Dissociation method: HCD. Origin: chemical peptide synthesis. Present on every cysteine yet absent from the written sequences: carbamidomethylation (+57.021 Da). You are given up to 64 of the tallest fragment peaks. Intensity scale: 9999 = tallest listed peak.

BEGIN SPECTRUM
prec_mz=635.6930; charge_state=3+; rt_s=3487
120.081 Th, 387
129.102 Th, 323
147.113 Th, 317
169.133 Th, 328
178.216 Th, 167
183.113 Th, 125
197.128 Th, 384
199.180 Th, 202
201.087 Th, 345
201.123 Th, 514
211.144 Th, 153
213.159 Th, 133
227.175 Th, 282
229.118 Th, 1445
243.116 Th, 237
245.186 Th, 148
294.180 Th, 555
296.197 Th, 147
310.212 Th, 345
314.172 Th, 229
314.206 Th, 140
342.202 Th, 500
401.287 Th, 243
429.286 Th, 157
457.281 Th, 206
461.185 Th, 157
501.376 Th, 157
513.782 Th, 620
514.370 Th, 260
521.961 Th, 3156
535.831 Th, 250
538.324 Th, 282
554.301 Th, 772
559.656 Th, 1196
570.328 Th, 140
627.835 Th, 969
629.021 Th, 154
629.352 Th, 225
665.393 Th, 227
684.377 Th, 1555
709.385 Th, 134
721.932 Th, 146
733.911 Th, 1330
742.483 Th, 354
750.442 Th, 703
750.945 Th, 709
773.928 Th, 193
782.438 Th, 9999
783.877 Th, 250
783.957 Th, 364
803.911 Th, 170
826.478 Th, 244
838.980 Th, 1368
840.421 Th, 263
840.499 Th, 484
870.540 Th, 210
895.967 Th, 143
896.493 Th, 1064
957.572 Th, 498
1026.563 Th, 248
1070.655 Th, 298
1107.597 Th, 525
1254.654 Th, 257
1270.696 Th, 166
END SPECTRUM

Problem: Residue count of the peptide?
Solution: Length: 16 residues.

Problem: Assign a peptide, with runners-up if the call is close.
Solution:
  LDLPVLFPNRLGFEFK: 99%

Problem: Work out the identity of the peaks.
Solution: 120.081 is F immonium, 129.102 is y(1)-H2O, 147.113 is y(1), 169.133 is PV-CO internal, 197.128 is PV internal, 201.123 is a(2), 211.144 is LP internal, 213.159 is VL internal, 229.118 is b(2), 294.180 is y(2), 310.212 is LPV internal, 314.206 is a(3), 342.202 is b(3), 457.281 is PVLF internal, 521.961 is y(13)³⁺, 538.324 is b(5), 554.301 is y(9)²⁺, 559.656 is y(14)³⁺, 627.835 is y(10)²⁺, 684.377 is y(11)²⁺, 733.911 is y(12)²⁺, 773.928 is y(13)-NH3²⁺, 782.438 is y(13)²⁺, 838.980 is y(14)²⁺, 896.493 is y(7), 1107.597 is y(9), 1254.654 is y(10)